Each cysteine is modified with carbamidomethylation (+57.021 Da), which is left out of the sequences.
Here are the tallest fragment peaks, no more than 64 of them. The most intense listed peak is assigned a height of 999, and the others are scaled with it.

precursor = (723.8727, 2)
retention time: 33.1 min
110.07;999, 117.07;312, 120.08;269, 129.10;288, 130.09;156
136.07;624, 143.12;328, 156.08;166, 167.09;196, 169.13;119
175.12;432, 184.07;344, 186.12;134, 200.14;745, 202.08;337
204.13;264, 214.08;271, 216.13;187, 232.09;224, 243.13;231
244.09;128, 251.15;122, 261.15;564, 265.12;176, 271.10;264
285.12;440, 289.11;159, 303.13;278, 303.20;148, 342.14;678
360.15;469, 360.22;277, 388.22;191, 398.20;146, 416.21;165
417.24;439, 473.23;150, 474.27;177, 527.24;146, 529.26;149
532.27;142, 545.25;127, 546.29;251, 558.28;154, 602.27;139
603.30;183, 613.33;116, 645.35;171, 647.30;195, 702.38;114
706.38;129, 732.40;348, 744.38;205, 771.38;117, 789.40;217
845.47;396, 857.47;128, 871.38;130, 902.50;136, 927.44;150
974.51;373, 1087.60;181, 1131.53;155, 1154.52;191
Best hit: SGSALELSVENVKN
How sure: confident
Not ruled out: -
Modifications: none
Elemental formula: C60H103N17O24
Monoisotopic mass: 1445.7362 Da
Error: -3.7 ppm
Cleavages seen: 10 of 13
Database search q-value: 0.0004
Source protein: Protein phosphatase 1B (PPM1B, O75688)
Precursor neutral mass: 1445.731 Da
Specificity: one end was not made by the enzyme
Order not fixed by the main ion series: S1-S3, K13-N14
Matched peaks:
261.15  y2+
360.22  y3+
474.27  y4+
603.30  y5+
702.38  y6+
789.40  y7+
902.50  y8+
232.09  b3+
303.13  b4+
416.21  b5+
545.25  b6+
771.38  y7-H2O+
214.08  b3-H2O+
285.12  b4-H2O+
398.20  b5-H2O+
527.24  b6-H2O+
117.07  a2+
388.22  a5+

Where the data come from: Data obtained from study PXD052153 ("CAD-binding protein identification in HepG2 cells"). The sample material stems from Homo sapiens. Conditions of this sample: strain: HepG2; material: cell lysate; genotype: stable expression of FLAG-tagged CAD; treatment: pull-down with bait FLAG-CAD; extract: anti-FLAG M2 affinity purification, on-bead tryptic digest. The protease here was trypsin. The peptide ions were fragmented by HCD; the mass spectrometer was Q Exactive.